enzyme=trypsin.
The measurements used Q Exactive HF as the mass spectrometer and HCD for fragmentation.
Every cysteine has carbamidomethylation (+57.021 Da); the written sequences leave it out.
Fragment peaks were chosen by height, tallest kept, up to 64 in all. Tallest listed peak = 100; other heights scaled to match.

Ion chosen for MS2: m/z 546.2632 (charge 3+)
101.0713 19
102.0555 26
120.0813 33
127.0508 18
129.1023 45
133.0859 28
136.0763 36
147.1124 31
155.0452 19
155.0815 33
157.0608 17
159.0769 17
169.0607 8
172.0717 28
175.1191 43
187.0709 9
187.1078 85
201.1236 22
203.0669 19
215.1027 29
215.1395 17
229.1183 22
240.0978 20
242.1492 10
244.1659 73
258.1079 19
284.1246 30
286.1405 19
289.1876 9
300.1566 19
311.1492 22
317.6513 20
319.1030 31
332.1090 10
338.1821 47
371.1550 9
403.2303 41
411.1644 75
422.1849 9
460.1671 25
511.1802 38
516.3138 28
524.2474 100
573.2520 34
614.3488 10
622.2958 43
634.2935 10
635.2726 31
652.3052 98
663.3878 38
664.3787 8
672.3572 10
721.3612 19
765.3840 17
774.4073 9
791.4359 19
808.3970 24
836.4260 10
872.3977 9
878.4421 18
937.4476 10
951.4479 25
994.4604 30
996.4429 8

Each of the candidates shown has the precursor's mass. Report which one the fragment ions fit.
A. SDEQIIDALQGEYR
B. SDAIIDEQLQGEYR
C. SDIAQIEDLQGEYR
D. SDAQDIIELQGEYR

SDEQIIDALQGEYR, choice A. Ion matches (b and y): 12 for A, 7 for B, 7 for C and 7 for D.

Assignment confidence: 0.99
Matched peaks:
101.0713 imm Q
102.0555 imm E
136.0763 imm Y
175.1191 y1
203.0669 b2
300.1566 internal IDA
317.6513 y5-H2O^2
332.1090 b3
338.1821 y2
460.1671 b4
524.2474 y4
573.2520 b5
634.2935 y5-H2O
635.2726 y5-NH3
652.3052 y5
765.3840 y6
836.4260 y7
872.3977 b8
951.4479 y8